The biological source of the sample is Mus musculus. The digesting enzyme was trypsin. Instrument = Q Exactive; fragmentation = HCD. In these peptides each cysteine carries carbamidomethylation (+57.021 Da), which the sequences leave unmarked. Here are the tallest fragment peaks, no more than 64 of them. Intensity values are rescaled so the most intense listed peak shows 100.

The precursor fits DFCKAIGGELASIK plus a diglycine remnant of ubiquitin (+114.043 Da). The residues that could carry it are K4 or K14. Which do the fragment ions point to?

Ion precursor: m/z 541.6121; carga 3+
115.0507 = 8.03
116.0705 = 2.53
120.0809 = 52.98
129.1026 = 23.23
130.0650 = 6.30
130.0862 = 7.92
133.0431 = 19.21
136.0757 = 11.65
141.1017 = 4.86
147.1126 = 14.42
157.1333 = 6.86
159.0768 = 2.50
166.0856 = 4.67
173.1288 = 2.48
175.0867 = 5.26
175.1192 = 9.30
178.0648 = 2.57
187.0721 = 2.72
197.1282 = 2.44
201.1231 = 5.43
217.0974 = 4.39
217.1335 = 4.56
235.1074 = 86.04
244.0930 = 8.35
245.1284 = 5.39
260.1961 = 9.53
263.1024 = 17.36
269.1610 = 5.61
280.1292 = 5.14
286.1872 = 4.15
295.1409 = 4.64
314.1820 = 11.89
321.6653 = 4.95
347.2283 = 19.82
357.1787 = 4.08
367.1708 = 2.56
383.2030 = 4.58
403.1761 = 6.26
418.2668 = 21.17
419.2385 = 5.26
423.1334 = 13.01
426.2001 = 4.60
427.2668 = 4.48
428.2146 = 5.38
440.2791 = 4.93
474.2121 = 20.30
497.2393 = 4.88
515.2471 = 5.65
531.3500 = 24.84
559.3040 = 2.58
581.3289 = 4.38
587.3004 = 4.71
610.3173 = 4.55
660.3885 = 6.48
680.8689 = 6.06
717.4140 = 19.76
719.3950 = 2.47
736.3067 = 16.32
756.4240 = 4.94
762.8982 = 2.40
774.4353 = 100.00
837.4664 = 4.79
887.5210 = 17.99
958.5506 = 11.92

The modification is assigned to K4: DFCK(+114.04)AIGGELASIK. y3 at 347.2283, y4 at 418.2668 and y5 at 531.3500 can be matched with the modification on K4, but not with it on K14.

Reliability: 0.99
Labelled peaks:
| m/z | ion |
|---|---|
| 115.0507 | int GG |
| 120.0809 | imm(F) |
| 129.1026 | y1-H2O |
| 130.0862 | y1-NH3 |
| 133.0431 | imm(C(cam)) |
| 147.1126 | y1 |
| 159.0768 | int AS |
| 187.0721 | int GE |
| 201.1231 | y4-NH3²⁺ |
| 235.1074 | a2 |
| 244.0930 | int GGE |
| 260.1961 | y2 |
| 263.1024 | b2 |
| 286.1872 | int K(+114.04)A-CO |
| 314.1820 | int K(+114.04)A |
| 347.2283 | y3 |
| 357.1787 | int IGGE |
| 403.1761 | int CK(+114.04) |
| 418.2668 | y4 |
| 423.1334 | b3 |
| 427.2668 | int K(+114.04)AI |
| 474.2121 | int CK(+114.04)A |
| 531.3500 | y5 |
| 587.3004 | int CK(+114.04)AI |
| 660.3885 | y6 |
| 680.8689 | y12²⁺ |
| 717.4140 | y7 |
| 736.3067 | b5 |
| 756.4240 | y8-H2O |
| 774.4353 | y8 |
| 887.5210 | y9 |
| 958.5506 | y10 |